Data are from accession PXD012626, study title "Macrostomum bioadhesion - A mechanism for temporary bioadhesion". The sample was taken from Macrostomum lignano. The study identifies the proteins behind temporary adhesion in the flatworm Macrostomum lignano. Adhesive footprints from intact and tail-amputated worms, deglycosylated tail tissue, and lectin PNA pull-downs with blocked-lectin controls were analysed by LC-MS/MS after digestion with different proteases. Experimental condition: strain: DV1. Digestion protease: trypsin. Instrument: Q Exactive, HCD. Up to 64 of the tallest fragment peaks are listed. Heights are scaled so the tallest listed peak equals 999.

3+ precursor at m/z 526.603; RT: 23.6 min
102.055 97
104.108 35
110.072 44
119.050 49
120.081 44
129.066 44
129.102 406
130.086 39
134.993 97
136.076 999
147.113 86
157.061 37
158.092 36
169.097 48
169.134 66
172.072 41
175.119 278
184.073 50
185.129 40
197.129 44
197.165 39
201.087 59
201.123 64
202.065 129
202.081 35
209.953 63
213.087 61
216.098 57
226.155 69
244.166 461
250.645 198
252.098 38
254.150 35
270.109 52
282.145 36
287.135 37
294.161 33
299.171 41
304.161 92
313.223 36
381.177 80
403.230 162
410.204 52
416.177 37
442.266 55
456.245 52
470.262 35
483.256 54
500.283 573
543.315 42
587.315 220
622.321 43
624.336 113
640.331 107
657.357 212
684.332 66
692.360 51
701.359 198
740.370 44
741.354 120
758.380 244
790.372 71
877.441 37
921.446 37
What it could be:
#1 KIAETNYGNSPVER | 99%
Formula: C67H108N20O24 | Calculated monoisotopic mass: 1576.7845 Da | Bond coverage: 11 of 13 | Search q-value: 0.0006 | Observed mass: 1576.787 Da
Explained peaks: 175.119 y1 | 304.161 y2 | 403.230 y3 | 500.283 y4 | 250.645 y4++ | 587.315 y5 | 294.161 y5++ | 701.359 y6 | 758.380 y7 | 921.446 y8 | 313.223 b3 | 442.266 b4 | 543.315 b5 | 657.357 b6 | 877.441 b8 | 158.092 y1-NH3 | 287.135 y2-NH3 | 483.256 y4-NH3 | 684.332 y6-NH3 | 740.370 y7-H2O | 741.354 y7-NH3 | 640.331 b6-NH3 | 169.134 int PV-CO | 172.072 int GN | 184.073 int NS-H2O | 185.129 int IA | 197.129 int PV | 201.087 int AE | 202.081 int NS | 216.098 int TN | 416.177 int AETN | 102.055 imm(E) | 136.076 imm(Y)